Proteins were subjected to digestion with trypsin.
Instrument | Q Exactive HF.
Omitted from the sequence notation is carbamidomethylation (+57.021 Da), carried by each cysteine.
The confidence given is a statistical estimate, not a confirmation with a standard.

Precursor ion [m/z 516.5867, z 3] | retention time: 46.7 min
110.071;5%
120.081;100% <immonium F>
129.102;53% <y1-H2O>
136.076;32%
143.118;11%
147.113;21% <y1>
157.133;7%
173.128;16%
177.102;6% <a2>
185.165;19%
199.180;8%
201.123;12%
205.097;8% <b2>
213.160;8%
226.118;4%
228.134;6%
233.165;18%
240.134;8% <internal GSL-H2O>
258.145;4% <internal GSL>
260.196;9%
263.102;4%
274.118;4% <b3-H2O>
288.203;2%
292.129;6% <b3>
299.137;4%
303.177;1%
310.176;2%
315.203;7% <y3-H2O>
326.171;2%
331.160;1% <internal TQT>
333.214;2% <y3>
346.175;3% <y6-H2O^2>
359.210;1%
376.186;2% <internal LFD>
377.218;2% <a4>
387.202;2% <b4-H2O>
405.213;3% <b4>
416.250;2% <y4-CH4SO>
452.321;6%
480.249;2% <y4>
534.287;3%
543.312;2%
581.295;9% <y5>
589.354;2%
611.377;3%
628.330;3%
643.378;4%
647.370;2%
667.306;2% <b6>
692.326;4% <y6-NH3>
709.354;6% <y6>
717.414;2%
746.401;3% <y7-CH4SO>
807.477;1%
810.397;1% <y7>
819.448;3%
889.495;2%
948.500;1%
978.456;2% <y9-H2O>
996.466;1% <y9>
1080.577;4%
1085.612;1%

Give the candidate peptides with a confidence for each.
* FGSLFDATQTM(ox)VSK (confidence 99%)

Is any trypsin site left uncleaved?
No.